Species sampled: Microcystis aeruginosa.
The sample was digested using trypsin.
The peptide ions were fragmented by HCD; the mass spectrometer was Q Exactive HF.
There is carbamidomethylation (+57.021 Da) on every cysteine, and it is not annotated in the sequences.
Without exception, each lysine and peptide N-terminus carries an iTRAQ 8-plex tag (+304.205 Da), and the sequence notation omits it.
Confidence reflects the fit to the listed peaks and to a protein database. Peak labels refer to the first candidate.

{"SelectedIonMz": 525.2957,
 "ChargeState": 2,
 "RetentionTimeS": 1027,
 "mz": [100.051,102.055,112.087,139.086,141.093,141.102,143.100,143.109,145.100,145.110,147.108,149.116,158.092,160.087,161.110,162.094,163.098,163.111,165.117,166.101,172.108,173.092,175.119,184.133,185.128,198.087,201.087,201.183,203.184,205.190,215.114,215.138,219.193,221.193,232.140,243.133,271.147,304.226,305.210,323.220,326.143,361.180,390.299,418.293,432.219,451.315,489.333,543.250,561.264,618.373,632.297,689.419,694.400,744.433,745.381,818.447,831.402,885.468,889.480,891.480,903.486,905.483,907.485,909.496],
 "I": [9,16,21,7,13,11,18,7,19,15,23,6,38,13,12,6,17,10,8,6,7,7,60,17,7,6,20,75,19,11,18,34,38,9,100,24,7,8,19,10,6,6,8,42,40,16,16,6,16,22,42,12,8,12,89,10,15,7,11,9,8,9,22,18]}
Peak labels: y1 = 175.119 | y2 = 232.140 | y3 = 361.180 | y4 = 432.219 | y5 = 561.264 | y6 = 632.297 | b1 = 418.293 | b2 = 489.333 | b3 = 618.373 | b4 = 689.419 | b5 = 818.447 | y1-NH3 = 158.092 | y2-NH3 = 215.114 | y5-H2O = 543.250 | a1 = 390.299 | E immonium = 102.055 | R-NH3 immonium = 112.087 | whole tag = 305.210
Proposed sequence: LAEAEGR
Estimated confidence: confident, 99%
Modified residues: only the fixed ones
Calculated monoisotopic mass: 1048.5820 Da
Mass error: -4.9 ppm
Share of listed intensity explained: 40%
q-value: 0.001
Source protein: 30S ribosomal protein S1 (rps1, B0JTB0)
Precursor neutral mass: 1048.577 Da